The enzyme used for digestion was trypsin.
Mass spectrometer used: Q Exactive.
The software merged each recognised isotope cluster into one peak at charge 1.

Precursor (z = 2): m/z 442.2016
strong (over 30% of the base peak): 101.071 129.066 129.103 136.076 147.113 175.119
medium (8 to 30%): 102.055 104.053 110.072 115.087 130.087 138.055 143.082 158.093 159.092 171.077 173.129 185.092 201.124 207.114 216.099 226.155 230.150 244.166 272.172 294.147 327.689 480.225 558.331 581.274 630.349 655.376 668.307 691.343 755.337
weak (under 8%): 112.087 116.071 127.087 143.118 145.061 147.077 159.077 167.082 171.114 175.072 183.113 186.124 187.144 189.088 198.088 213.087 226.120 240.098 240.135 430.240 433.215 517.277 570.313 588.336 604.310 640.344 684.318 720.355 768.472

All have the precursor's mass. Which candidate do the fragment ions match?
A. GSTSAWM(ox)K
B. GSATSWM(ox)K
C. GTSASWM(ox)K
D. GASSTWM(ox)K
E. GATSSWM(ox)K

D - GASSTWM(ox)K.

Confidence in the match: secure, 99%
Assignments: 147.113 = y1 +K, 294.147 = y2 +M(ox), 480.225 = y3 +W, 581.274 = y4 +T, 668.307 = y5 +S, 755.337 = y6 +S, 129.066 = b2 +GA, 216.099 = b3 +S, 129.103 = y1-H2O, 130.087 = y1-NH3, 230.150 = y2-CH4SO, 517.277 = y4-CH4SO, 604.310 = y5-CH4SO, 691.343 = y6-CH4SO, 198.088 = b3-H2O, 101.071 = a2, 104.053 = imm M, 159.092 = imm W